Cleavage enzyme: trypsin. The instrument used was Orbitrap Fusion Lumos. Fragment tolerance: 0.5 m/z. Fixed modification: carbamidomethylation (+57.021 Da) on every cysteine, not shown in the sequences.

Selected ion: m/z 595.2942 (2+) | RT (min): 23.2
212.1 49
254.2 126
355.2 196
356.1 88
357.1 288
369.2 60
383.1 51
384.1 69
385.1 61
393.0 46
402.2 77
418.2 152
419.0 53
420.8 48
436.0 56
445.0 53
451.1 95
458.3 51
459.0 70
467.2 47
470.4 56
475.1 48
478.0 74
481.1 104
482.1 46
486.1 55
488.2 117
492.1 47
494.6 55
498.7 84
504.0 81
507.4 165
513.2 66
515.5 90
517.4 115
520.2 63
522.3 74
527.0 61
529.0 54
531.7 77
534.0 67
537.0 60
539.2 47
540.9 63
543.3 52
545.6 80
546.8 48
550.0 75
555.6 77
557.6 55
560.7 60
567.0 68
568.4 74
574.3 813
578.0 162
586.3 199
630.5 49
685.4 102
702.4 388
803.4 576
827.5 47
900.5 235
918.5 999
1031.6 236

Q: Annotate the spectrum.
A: 418.2 -> y3+; 517.4 -> y4+; 574.3 -> y5+; 702.4 -> y6+; 803.4 -> y7+; 918.5 -> y8+; 1031.6 -> y9+; 488.2 -> b5+; 900.5 -> b9+; 685.4 -> y6-NH3+; 507.4 -> y9-H2O++; 254.2 -> b3-H2O+; 369.2 -> b4-H2O+; 586.3 -> precursor-H2O++

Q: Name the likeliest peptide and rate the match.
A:
#1 GTLDTQGVQDR: very strong

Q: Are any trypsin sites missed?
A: None were missed.

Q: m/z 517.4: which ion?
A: Peak m/z 517.4 -> y4+: the last 4 residues (VQDR), charge 1+.

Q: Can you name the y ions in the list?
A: y3, y4, y5, y6, y7, y8 and y9.

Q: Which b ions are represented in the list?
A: b5 and b9.